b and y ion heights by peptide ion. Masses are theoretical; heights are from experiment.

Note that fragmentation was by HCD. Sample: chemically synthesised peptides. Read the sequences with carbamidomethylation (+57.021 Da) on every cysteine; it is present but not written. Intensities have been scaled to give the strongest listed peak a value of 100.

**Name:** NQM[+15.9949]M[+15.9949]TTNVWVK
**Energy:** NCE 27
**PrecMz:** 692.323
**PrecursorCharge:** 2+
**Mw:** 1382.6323
432.261 : 100% y3
243.109 : 81% b2
1141.538 : 73% y9
147.113 : 64% y1
246.181 : 63% y2
994.503 : 61% y8
847.467 : 58% y7
571.273 : 48% y9++
746.420 : 42% y6
390.144 : 32% b3
635.302 : 32% y10++
952.386 : 30% b8
645.372 : 29% y5
531.329 : 19% y4
537.180 : 11% b4
853.318 : 9% b7
1138.466 : 6% b9
497.755 : 4% y8++
638.227 : 4% b5
1237.534 : 4% b10
739.275 : 3% b6

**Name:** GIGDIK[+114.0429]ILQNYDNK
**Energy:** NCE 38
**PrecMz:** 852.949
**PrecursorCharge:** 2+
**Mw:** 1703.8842
261.156 : 100% y2
894.432 : 93% y7
343.161 : 81% b4
653.289 : 75% y5
171.113 : 60% b2
1007.516 : 60% y8
376.183 : 52% y3
539.246 : 48% y4
781.348 : 40% y6
1249.654 : 25% y9
228.134 : 24% b3
456.245 : 24% b5
147.113 : 23% y1
698.383 : 20% b6
811.467 : 13% b7
625.330 : 7% y9++
1477.765 : 4% y11
924.551 : 3% b8
1362.738 : 3% y10

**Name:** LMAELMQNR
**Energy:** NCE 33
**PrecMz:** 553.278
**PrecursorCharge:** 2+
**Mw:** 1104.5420
861.425 : 100% y7
661.345 : 34% y5
548.261 : 29% y4
245.132 : 27% b2
790.388 : 26% y6
417.220 : 14% y3
992.465 : 14% y8
316.169 : 7% b3
445.212 : 6% b4
175.119 : 4% y1
289.162 : 4% y2
331.176 : 1% y5++

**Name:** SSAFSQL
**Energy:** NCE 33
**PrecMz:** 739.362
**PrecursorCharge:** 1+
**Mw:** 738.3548
246.108 : 100% b3
347.193 : 40% y3
393.177 : 40% b4
260.160 : 37% y2
480.209 : 12% b5
175.071 : 10% b2
608.267 : 8% b6
132.102 : 6% y1
494.261 : 6% y4

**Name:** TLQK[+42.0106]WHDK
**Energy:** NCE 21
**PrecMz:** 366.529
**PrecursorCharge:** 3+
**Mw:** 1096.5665
442.225 : 100% y6++
498.767 : 63% y7++
215.139 : 23% b2
378.195 : 16% y5++
755.383 : 16% y5
585.278 : 15% y4
147.113 : 11% y1
262.140 : 11% y2
399.199 : 10% y3
293.143 : 2% y4++
883.442 : 1% y6

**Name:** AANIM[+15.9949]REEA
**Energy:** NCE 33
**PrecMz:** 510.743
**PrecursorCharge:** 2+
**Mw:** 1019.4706
651.277 : 100% y5
143.081 : 77% b2
257.124 : 64% b3
878.404 : 62% y7
764.361 : 48% y6
504.241 : 38% y4
382.684 : 11% y6++
802.388 : 9% b7
949.441 : 9% y8
370.208 : 8% b4
439.705 : 6% y7++
401.697 : 5% b7++
466.219 : 5% b8++
475.224 : 5% y8++
673.345 : 5% b6
219.098 : 3% y2
931.430 : 3% b8
517.244 : 2% b5

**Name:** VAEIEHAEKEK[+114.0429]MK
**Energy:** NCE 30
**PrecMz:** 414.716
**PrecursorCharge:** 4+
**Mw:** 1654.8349
678.851 : 100% y10++
557.787 : 84% y8++
679.341 : 74% b6
622.309 : 53% y9++
743.372 : 34% y11++
520.291 : 20% y3
977.508 : 20% y7
649.334 : 19% y4
171.113 : 16% b2
489.258 : 14% y7++
519.596 : 14% y12+++
147.113 : 13% y1
278.153 : 13% y2
452.903 : 11% y10+++
777.429 : 11% y5
906.471 : 11% y6
389.218 : 6% y5++
372.194 : 5% y8+++
495.917 : 4% y11+++
1114.567 : 4% y8
750.378 : 3% b7
300.155 : 2% b3
415.208 : 2% y9+++
453.739 : 2% y6++

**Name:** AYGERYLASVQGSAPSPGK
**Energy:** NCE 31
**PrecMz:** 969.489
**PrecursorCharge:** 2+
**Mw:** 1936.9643
301.187 : 100% y3
485.272 : 48% y5
1453.707 : 33% b14
1637.792 : 21% b16
556.309 : 12% y6
700.362 : 12% y8
1110.558 : 12% b10
853.420 : 9% b7
1238.616 : 9% b11
1382.670 : 9% b13
147.113 : 6% y1
204.134 : 6% y2
577.273 : 6% b5
924.457 : 6% b8
927.489 : 6% y10
1014.521 : 6% y11
388.219 : 3% y4
828.421 : 3% y9
1085.559 : 3% y12